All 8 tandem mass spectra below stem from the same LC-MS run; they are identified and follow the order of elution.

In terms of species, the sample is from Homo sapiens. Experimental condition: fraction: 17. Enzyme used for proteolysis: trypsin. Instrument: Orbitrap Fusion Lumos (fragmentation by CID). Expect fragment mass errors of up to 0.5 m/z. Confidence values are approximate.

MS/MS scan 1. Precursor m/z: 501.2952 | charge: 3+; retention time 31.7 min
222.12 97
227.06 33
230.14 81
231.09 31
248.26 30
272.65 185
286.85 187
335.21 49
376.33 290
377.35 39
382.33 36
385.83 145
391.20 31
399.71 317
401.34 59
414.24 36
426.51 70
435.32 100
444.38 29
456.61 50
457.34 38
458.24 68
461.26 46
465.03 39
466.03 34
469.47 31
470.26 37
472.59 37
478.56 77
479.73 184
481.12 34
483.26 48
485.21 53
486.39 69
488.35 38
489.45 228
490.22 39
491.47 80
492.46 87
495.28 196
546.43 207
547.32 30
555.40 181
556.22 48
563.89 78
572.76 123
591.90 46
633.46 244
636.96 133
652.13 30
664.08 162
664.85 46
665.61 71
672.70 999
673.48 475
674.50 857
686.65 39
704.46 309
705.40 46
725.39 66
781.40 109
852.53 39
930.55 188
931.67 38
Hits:
1. (tmt)-GREPEASGLK(tmt) [secure]
Modified residues: a TMT 6/10/11-plex tag on the N-terminus and a TMT 6/10/11-plex tag on K10; Calculated mass: 1500.8666 Da; Mass error: -1.9 ppm; Intensity explained: 35%; Cleavages seen: 8 of 9; Source protein: Ribosomal RNA processing protein 1 homolog B (RRP1B, Q14684); Taxon: Homo sapiens; Neutral mass: 1500.864 Da
Marked peaks: 376.33 = y1; 489.45 = y2; 546.43 = y3; 633.46 = y4; 704.46 = y5; 930.55 = y7; 222.12 = b2++; 286.85 = b3++; 335.21 = b4++; 399.71 = b5++; 435.32 = b6++; 563.89 = b9++; 781.40 = b5-NH3; 852.53 = b6-NH3; 495.28 = p-H2O+++; 377.35 = y1 M+1; 547.32 = y3 M+1; 705.40 = y5 M+1; 931.67 = y7 M+1

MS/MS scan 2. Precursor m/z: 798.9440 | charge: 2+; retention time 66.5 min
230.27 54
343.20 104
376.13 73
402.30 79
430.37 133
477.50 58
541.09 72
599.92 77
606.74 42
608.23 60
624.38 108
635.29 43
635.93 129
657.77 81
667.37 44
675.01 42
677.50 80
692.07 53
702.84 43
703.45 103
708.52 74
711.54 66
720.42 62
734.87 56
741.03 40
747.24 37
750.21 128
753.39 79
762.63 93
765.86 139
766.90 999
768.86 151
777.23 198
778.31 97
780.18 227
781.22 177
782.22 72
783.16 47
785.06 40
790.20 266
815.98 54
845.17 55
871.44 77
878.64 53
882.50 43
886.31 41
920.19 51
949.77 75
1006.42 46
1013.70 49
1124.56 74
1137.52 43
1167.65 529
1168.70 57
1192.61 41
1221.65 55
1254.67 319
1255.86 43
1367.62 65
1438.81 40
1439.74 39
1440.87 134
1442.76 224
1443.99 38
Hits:
1. (tmt)-LSPQAC(cam)SFTK(tmt) [secure]
Modified residues: a TMT 6/10/11-plex tag on the N-terminus, carbamidomethylation on C6 and a TMT 6/10/11-plex tag on K10; Calculated mass: 1595.8747 Da; Mass error: -0.8 ppm; Intensity explained: 28%; Cleavages seen: 6 of 9; Source protein: Zinc finger protein 318 (ZNF318, Q5VUA4); Taxon: Homo sapiens; Neutral mass: 1595.873 Da
Marked peaks: 624.38 = y3; 711.54 = y4; 871.44 = y5; 1167.65 = y8; 1254.67 = y9; 343.20 = b1; 430.37 = b2; 1221.65 = b9; 708.52 = b5-H2O; 402.30 = a2; 790.20 = p-H2O++; 1168.70 = y8 M+1; 1255.86 = y9 M+1

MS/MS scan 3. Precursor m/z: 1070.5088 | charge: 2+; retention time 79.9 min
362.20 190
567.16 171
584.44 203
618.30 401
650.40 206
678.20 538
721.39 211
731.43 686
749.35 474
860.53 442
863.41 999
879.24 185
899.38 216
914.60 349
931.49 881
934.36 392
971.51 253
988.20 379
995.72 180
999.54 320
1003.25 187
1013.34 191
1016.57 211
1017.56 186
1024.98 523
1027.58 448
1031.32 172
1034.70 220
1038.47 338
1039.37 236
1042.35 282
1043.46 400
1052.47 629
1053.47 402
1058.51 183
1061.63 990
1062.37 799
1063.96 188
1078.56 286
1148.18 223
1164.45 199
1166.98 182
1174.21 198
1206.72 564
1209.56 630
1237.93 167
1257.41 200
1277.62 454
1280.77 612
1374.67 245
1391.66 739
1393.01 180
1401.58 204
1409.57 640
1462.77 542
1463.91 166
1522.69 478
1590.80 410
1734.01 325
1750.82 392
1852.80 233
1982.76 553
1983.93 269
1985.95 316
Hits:
1. (tmt)-C(cam)C(cam)QANAQFAEISENLR [secure]
Modified residues: a TMT 6/10/11-plex tag on the N-terminus, carbamidomethylation on C1 and carbamidomethylation on C2; Calculated mass: 2139.0040 Da; Mass error: -0.5 ppm; Intensity explained: 51%; Cleavages seen: 12 of 15; Source protein: Breakpoint cluster region protein (BCR, P11274); Taxon: Homo sapiens; Neutral mass: 2139.003 Da
Marked peaks: 618.30 = y5; 731.43 = y6; 860.53 = y7; 931.49 = y8; 1078.56 = y9; 1206.72 = y10; 1277.62 = y11; 1391.66 = y12; 1462.77 = y13; 1590.80 = y14; 1750.82 = y15; 678.20 = b3; 749.35 = b4; 863.41 = b5; 934.36 = b6; 1209.56 = b8; 1409.57 = b10; 1522.69 = b11; 1852.80 = b14; 1374.67 = y12-NH3; 362.20 = a1; 650.40 = a3; 721.39 = a4; 1061.63 = p-H2O++; 1463.91 = y13 M+1

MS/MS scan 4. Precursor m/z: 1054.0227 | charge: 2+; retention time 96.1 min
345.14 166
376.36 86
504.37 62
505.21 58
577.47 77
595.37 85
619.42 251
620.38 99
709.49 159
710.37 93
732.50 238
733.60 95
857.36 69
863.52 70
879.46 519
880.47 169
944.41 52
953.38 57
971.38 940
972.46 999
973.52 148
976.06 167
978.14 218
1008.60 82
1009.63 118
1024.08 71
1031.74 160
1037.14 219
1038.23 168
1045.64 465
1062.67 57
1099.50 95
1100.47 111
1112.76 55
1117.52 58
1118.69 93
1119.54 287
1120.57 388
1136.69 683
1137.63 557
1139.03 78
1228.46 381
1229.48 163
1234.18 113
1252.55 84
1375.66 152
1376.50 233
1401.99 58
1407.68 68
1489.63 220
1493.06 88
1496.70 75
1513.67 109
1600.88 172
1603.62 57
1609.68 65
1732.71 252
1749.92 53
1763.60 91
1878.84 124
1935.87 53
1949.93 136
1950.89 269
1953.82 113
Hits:
1. (tmt)-DYSNFDQEFLNEK(tmt) [secure]
Modified residues: a TMT 6/10/11-plex tag on the N-terminus and a TMT 6/10/11-plex tag on K13; Calculated mass: 2106.0311 Da; Mass error: -0.1 ppm; Intensity explained: 47%; Cleavages seen: 9 of 12; Source protein: Protein kinase C delta type (PRKCD, Q05655); Taxon: Homo sapiens; Neutral mass: 2106.031 Da
Marked peaks: 376.36 = y1; 619.42 = y3; 732.50 = y4; 879.46 = y5; 1008.60 = y6; 1136.69 = y7; 345.14 = b1; 595.37 = b3; 709.49 = b4; 971.38 = b6; 1099.50 = b7; 1228.46 = b8; 1375.66 = b9; 1118.69 = y7-H2O; 1119.54 = y7-NH3; 577.47 = b3-H2O; 953.38 = b6-H2O; 620.38 = y3 M+1; 710.37 = b4 M+1; 733.60 = y4 M+1; 880.47 = y5 M+1; 1137.63 = y7 M+1; 1229.48 = b8 M+1

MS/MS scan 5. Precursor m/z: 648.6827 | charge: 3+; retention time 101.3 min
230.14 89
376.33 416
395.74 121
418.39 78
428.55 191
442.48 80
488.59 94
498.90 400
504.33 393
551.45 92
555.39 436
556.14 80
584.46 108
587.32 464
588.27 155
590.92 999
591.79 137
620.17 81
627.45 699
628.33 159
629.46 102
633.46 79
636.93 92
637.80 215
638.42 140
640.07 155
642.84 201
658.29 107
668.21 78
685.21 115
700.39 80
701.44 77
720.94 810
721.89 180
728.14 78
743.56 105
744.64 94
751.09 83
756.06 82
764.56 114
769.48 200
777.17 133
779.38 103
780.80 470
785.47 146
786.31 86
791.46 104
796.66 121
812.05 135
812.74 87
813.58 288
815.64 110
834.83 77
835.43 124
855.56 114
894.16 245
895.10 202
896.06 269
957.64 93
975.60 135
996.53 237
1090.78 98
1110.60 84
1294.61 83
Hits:
1. (tmt)-ESGC(cam)SFVLALM(ox)QK(tmt) [secure]
Modified residues: a TMT 6/10/11-plex tag on the N-terminus, carbamidomethylation on C4, oxidation on M11 and a TMT 6/10/11-plex tag on K13; Calculated mass: 1943.0262 Da; Mass error: +0.0 ppm; Intensity explained: 36%; Cleavages seen: 5 of 12; Source protein: Calpain-1 catalytic subunit (CAPN1, P07384); Taxon: Homo sapiens; Neutral mass: 1943.026 Da
Marked peaks: 376.33 = y1; 504.33 = y2; 764.56 = y4; 835.43 = y5; 996.53 = b7; 498.90 = b7++; 555.39 = b8++; 590.92 = b9++; 720.94 = b11++; 633.46 = y3-H2O; 638.42 = b10-H2O++; 642.84 = p-H2O+++

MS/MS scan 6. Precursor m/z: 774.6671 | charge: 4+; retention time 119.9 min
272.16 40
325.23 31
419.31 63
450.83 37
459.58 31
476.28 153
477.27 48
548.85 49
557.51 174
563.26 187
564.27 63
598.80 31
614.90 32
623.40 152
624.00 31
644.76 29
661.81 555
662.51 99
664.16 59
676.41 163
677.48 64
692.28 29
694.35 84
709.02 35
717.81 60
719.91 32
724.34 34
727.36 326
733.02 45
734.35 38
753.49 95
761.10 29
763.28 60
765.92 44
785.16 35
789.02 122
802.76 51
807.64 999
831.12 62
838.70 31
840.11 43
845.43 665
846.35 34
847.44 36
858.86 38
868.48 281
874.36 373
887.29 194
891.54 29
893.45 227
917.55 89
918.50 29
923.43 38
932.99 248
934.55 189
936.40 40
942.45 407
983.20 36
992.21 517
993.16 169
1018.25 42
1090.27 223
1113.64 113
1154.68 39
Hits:
1. (tmt)-LYVELHRGEELGGGQDPVQLLSGFPR [secure]
Modified residues: a TMT 6/10/11-plex tag on the N-terminus; Calculated mass: 3094.6403 Da; Mass error: -0.3 ppm; Intensity explained: 68%; Cleavages seen: 11 of 25; Source protein: UBX domain-containing protein 1 (UBXN1, Q04323); Taxon: Homo sapiens; Neutral mass: 3094.639 Da
Marked peaks: 272.16 = y2; 419.31 = y3; 476.28 = y4; 563.26 = y5; 676.41 = y6; 917.55 = y8; 1113.64 = y10; 557.51 = y10++; 614.90 = y11++; 734.35 = b4; 847.44 = b5; 934.55 = b15++; 623.40 = b15+++; 992.21 = b16++; 661.81 = b16+++; 694.35 = b17+++; 1090.27 = b18++; 807.64 = b20+++; 845.43 = b21+++; 874.36 = b22+++; 893.45 = b23+++; 942.45 = b24+++; 477.27 = y4 M+1; 564.27 = y5 M+1; 677.48 = y6 M+1; 918.50 = y8 M+1

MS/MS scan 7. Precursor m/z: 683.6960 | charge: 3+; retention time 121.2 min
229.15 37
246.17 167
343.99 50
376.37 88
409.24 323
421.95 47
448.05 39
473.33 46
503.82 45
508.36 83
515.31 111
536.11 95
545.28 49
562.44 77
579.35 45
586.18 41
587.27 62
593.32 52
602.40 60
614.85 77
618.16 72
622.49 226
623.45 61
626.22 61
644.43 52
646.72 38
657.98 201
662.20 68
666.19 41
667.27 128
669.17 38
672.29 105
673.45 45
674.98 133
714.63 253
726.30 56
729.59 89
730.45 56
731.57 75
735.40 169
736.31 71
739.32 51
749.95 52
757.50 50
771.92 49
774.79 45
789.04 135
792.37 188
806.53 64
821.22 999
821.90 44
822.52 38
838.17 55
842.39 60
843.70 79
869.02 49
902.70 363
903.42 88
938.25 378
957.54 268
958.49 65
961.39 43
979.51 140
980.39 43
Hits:
1. (tmt)-EGVVDLDLDELNVYAR [secure]
Modified residues: a TMT 6/10/11-plex tag on the N-terminus; Calculated mass: 2048.0629 Da; Mass error: +1.6 ppm; Intensity explained: 59%; Cleavages seen: 10 of 15; Source protein: Nucleotidyltransferase MB21D2 (MB21D2, Q8IYB1); Taxon: Homo sapiens; Neutral mass: 2048.066 Da
Marked peaks: 246.17 = y2; 409.24 = y3; 508.36 = y4; 622.49 = y5; 735.40 = y6; 979.51 = y8; 515.31 = b3; 957.54 = b7; 536.11 = b8++; 593.32 = b9++; 657.98 = b10++; 714.63 = b11++; 821.22 = b13++; 902.70 = b14++; 938.25 = b15++; 229.15 = y2-NH3; 623.45 = y5 M+1; 736.31 = y6 M+1; 958.49 = b7 M+1; 980.39 = y8 M+1

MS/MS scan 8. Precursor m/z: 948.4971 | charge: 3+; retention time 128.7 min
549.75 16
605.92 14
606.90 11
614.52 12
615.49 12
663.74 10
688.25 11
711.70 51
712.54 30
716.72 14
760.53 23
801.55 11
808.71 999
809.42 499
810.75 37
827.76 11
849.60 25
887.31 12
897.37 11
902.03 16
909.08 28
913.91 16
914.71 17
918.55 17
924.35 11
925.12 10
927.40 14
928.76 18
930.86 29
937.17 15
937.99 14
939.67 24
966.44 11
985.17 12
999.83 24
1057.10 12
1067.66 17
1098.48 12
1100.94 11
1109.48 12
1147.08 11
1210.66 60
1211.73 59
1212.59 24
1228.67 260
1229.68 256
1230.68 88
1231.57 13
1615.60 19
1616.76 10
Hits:
1. (tmt)-SLEEILNSIPPPPPPAM(ox)TNEAGAPR [probable]
Modified residues: a TMT 6/10/11-plex tag on the N-terminus and oxidation on M17; Calculated mass: 2842.4738 Da; Mass error: -1.5 ppm; Intensity explained: 60%; Cleavages seen: 2 of 24; Source protein: Structural maintenance of chromosomes protein 4 (SMC4, Q9NTJ3); Taxon: Homo sapiens; Neutral mass: 2842.469 Da
Marked peaks: 808.71 = y16++; 1228.67 = b9; 809.42 = b13++